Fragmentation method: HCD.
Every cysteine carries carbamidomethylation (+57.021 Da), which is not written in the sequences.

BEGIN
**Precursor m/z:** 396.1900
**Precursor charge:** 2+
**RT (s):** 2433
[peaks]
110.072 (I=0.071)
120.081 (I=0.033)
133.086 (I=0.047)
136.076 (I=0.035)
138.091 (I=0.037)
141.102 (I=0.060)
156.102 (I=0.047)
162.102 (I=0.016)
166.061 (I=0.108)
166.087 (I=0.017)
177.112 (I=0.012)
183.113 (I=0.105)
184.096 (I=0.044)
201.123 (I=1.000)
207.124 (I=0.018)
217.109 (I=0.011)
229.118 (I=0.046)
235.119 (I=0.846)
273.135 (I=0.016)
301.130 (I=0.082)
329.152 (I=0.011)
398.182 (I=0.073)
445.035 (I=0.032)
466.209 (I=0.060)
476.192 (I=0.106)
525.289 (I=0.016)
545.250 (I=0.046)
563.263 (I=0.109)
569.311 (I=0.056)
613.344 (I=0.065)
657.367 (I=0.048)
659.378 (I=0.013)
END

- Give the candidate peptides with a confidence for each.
  DLPHYF - strong

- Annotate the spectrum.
  166.087 (y1) | 329.152 (y2) | 466.209 (y3) | 563.263 (y4) | 229.118 (b2) | 545.250 (y4-H2O) | 201.123 (a2) | 207.124 (internal-PH-CO) | 235.119 (internal-PH) | 273.135 (internal-HY-CO) | 301.130 (internal-HY) | 398.182 (internal-PHY) | 110.072 (H immonium) | 120.081 (F immonium) | 136.076 (Y immonium)

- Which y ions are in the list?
  y1, y2, y3 and y4.

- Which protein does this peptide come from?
  Phospholipid hydroperoxide glutathione peroxidase GPX4 (GPX4, P36969), residues 192 to 197.